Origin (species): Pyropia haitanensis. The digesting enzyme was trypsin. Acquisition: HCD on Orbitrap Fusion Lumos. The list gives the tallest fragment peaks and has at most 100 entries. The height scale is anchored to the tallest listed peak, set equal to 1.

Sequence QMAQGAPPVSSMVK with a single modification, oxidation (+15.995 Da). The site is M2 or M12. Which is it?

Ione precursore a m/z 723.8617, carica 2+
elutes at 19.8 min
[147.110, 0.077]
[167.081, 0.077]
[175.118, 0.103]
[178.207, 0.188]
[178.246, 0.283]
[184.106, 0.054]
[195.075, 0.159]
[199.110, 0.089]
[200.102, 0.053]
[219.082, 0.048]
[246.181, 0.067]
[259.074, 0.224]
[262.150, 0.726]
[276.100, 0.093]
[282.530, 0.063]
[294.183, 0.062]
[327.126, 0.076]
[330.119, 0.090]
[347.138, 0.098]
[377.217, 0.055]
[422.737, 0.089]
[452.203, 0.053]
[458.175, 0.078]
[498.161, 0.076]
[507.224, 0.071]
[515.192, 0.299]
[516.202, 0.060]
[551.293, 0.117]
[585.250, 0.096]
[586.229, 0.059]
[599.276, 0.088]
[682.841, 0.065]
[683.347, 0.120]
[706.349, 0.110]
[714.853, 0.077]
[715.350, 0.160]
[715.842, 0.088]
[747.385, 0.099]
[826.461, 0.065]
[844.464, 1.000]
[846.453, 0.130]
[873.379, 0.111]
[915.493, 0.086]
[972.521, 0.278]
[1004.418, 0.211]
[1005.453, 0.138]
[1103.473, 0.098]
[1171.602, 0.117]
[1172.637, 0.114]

The modification sits at M2, so the peptide is QM[Oxidation]AQGAPPVSSMVK. What is seen for y(5) at 551.293, y(8) at 844.464 and y(10) at 972.521 fits M2 and does not fit M12.

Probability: 0.99
Fragment annotation:
mz,ion
147.110,y(1)
200.102,internal AQ
219.082,internal M[Oxidation]A
246.181,y(2)
259.074,b(2)-NH3
276.100,b(2)
294.183,internal PPV
347.138,b(3)
377.217,y(3)
422.737,y(8)^2
458.175,b(4)-NH3
515.192,b(5)-NH3
551.293,y(5)
585.250,b(6)-H2O
586.229,b(6)-NH3
714.853,precursor-H2O^2
715.350,precursor-NH3^2
826.461,y(8)-H2O
844.464,y(8)
915.493,y(9)
972.521,y(10)
1171.602,y(12)